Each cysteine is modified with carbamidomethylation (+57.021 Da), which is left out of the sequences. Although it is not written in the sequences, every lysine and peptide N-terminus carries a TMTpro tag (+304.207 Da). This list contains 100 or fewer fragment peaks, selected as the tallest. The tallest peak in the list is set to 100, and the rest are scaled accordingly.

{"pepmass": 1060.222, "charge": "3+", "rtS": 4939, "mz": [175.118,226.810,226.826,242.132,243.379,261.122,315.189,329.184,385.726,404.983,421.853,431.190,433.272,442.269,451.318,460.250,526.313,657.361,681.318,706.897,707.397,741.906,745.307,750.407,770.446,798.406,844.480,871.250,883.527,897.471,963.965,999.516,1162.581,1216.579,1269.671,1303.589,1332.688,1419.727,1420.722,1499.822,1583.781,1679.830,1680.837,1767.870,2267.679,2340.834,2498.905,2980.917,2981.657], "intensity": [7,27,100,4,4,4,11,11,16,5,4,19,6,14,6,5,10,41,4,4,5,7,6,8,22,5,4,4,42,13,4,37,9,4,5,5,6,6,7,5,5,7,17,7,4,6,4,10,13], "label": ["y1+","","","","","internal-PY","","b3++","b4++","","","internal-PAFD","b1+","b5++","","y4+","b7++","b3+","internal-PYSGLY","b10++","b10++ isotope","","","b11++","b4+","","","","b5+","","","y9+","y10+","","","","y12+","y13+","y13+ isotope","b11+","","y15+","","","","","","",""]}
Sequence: QSHILPAFDVSPYSGLYPNTQVVADR - 0.99
PTMs: only the fixed ones; Molecular formula: C138[13C]7H221N35[15N]2O43; Bond coverage: 13 of 25; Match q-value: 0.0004; Precursor neutral mass: 3177.644 Da; Order not fixed by the main ion series: S2-H3, P6-A7, F8-V10, P12-Y13, G15-L16, P18-V22, V23-D25

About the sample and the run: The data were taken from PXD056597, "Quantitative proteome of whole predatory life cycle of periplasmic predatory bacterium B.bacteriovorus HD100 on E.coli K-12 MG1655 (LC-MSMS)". The sample was obtained from Bdellovibrio bacteriovorus HD100. Conditions of this sample: strain: HD100 and K-12 MG1655; material: cell pellet; genotype: wild type; medium: Ca/HEPES buffer. Protein digestion was performed with trypsin. The data come from Orbitrap Fusion Lumos.